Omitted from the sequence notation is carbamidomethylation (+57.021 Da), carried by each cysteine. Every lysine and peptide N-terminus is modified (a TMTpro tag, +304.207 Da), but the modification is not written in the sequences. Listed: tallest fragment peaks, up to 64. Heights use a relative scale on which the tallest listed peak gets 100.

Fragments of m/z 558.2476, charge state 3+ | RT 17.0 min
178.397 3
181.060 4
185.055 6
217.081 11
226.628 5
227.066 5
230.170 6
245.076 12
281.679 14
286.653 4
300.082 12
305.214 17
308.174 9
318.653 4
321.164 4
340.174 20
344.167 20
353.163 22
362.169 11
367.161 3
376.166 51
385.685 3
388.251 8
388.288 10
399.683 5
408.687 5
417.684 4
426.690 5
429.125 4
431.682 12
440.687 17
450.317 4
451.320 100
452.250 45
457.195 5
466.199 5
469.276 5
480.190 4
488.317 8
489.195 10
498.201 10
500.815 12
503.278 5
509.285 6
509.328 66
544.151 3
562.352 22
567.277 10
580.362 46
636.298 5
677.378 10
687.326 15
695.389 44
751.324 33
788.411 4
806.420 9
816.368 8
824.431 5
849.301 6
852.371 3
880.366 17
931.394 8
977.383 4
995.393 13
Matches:
#1 M(ox)DS(ph)DEDEK, probability 99%
Mods: oxidation on M1 and phosphorylation on S3
Molecular formula: C52[13C]14H108N11[15N]4O30PS
Precursor mass error: +0.8 ppm
Bond coverage: 6 of 7
Organism: Homo sapiens
Order not fixed by the main ion series: S3-D4
Labelled peaks: y1+ = 451.320 | y2+ = 580.362 | b1+ = 452.250 | y3+ = 695.389 | b4-H3PO4+ = 751.324 | y2-H2O+ = 562.352 | tag ion = 305.214 | b5-H3PO4+ = 880.366 | y2-H2O++ = 281.679 | b6-H3PO4+ = 995.393 | internal-DE = 245.076 | internal-DE-CO = 217.081 | b2+ = 567.277 | y3-H2O+ = 677.378 | y4-H2O+ = 806.420 | b4+ = 849.301 | b2-CH4SO+ = 503.278 | internal-DE-H2O = 227.066 | y4+ = 824.431 | b3-H3PO4+ = 636.298

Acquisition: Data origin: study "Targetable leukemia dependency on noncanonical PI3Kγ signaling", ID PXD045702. The sample derives from Homo sapiens. Conditions of this sample: extract: phosphopeptide enrichment (Fe-NTA). Proteins were subjected to digestion with trypsin. Fragment spectra were generated by HCD and measured on Orbitrap Fusion Lumos.